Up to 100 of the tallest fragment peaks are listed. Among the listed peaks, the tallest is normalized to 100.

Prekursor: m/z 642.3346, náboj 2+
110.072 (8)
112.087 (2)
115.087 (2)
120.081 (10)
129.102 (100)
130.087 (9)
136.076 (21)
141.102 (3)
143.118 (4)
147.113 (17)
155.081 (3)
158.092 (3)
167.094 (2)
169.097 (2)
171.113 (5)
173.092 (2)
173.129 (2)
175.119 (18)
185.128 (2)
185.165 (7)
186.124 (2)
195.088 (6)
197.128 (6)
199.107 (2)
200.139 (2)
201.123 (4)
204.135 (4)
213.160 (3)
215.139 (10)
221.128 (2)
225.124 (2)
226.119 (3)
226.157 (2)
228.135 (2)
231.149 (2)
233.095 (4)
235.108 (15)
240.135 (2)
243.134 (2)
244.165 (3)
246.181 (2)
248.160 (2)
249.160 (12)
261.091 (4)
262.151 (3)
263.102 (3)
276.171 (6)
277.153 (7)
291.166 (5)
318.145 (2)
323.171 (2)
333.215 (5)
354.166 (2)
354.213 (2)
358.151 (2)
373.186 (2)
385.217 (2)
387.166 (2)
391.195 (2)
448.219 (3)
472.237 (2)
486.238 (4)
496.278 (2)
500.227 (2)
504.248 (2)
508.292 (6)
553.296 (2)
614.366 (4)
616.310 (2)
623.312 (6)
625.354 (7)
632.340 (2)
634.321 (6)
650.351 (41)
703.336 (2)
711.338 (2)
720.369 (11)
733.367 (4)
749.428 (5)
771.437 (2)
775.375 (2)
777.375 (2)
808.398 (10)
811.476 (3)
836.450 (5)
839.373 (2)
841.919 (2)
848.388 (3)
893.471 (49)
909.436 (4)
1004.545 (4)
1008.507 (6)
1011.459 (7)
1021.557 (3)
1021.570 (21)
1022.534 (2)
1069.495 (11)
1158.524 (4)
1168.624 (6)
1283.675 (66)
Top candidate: DFKGSVPGYSVK
Probability: 0.99
Alternatives: -
Chemical formula: C59H90N14O18; Theoretical neutral mass: 1282.6558 Da; Matched intensity: 49%; Cleavages seen: 11 of 11; From protein: fructokinase (LOC100836360, I1I0G2); Order not fixed by the main ion series: none
Peaks accounted for: 129.102 -> y1-H2O, 893.471 -> y9, 650.351 -> y6, 1021.570 -> y10, 136.076 -> immonium Y, 147.113 -> y1, 235.108 -> a2, 120.081 -> immonium F, 130.087 -> y1-NH3, 634.321 -> b6, 1168.624 -> y11, 333.215 -> y3, 836.450 -> y8, 749.428 -> y7, 1004.545 -> y10-NH3, 263.102 -> b2, 448.219 -> b4, 246.181 -> y2, 318.145 -> internal PGY, 616.310 -> b6-H2O, 504.248 -> internal PGYSV, 632.340 -> y6-H2O, 496.278 -> y4, 373.186 -> b3-H2O, 553.296 -> y5, 391.195 -> b3

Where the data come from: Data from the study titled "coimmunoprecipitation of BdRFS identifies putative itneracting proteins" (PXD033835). Species of origin: Brachypodium distachyon. The proteins had been digested by trypsin. The instrument was Q Exactive HF. The software merged each recognised isotope cluster into one peak at charge 1.